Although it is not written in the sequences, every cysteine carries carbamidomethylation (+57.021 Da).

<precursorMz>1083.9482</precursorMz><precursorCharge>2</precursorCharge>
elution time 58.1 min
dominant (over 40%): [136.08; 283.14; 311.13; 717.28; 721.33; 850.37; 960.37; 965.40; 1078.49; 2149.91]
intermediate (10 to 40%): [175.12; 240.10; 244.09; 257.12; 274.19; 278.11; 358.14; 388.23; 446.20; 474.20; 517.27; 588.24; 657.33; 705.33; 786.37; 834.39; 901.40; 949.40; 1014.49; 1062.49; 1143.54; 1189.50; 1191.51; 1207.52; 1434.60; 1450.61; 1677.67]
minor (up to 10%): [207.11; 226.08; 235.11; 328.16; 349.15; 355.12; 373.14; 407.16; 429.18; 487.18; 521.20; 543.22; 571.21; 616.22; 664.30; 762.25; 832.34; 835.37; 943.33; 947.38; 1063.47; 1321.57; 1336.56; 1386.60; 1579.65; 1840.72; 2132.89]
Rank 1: [Gln->pyro-Glu]-QGAAYNENEELDEGM[Oxidation]ENVR
Assignment confidence: 0.99
Other candidates: -
Precursor mass error: +0.5 ppm; Explained intensity: 77%; Backbone bonds with an ion: 16 of 18; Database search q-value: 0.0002; Observed mass: 2165.882 Da; Order not shown by the fragments: Q1-A3
Fragment matches:
136.08: immonium Y
175.12: y1
207.11: internal-AY-CO
226.08: internal-NE-H2O
235.11: internal-AY
240.10: b3
244.09: internal-NE
274.19: y2
278.11: internal-YN
283.14: a4
311.13: b4
349.15: internal-AYN
355.12: internal-ENE-H2O
358.14: internal-NEN
373.14: internal-ENE
388.23: y3
407.16: internal-YNE
446.20: a5
474.20: b5
487.18: internal-NENE
517.27: y4
521.20: internal-YNEN
571.21: b6-NH3
588.24: b6
657.33: y6-CH4SO
664.30: y5
717.28: b7
721.33: y6
786.37: y7-CH4SO
850.37: y7
901.40: y8-CH4SO
943.33: b9-NH3
960.37: b9
965.40: y8
1014.49: y9-CH4SO
1078.49: y9
1207.52: y10
1336.56: y11
1450.61: y12
1579.65: y13

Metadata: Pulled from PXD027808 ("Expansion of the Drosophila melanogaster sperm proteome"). Sample organism: Drosophila melanogaster. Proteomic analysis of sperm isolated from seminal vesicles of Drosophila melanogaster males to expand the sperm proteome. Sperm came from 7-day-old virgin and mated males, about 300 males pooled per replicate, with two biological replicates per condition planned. Recorded for this sample: strain: w1118; material: sperm from seminal vesicles; time: 7 days old; medium: cornmeal medium. The proteins had been digested by trypsin. Analysis was carried out on Q Exactive.